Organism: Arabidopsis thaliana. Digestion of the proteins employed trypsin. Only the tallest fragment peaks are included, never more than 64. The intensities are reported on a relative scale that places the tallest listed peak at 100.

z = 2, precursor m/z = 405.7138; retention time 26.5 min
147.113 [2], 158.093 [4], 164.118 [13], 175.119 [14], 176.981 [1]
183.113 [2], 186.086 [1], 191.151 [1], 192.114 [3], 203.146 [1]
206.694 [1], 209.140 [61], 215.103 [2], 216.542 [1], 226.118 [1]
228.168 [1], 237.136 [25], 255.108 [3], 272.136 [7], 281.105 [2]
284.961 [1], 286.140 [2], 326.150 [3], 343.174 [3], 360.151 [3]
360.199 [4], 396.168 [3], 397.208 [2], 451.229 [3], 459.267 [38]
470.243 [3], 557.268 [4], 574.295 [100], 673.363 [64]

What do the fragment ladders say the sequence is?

At charge 2+, a precursor m/z of 405.7138 gives a neutral mass of 809.413 Da.

y ladder from the C-terminus, baseline water + proton = 19.018:
y1 175.119: +156.101 = R
y3 360.199: +185.080 = possibly A + N, or G + Q
y4 459.267: +99.068 = V
y5 574.295: +115.028 = D
y6 673.363: +99.068 = V
Gap from the last y ion to MH+: 137.06 = H

The b-ion series, read from the N-terminus, with a start of 1.007 (one proton):
b2 237.136: +236.129 = possibly H + V
b4 451.229: +214.093 = possibly D + V
What is left from the last b ion to MH+ less water: 341.18 = unidentified residues

These singly charged ions give only part of the sequence: HVDV<gap 185.080>R.

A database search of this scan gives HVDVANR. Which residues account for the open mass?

- AN: calculated 185.080, observed 185.080
Whole peptide: calculated 809.414 Da, measured 809.413.

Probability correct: 99%
Identified fragments: y1 175.119, y3 360.199, y4 459.267, y5 574.295, y6 673.363, b2 237.136, b4 451.229, b4++ 226.118, y1-NH3 158.093, y2-NH3 272.136, y3-NH3 343.174, y5-NH3 557.268, a2 209.140, internal AN 186.086, internal VD 215.103, internal DVA 286.140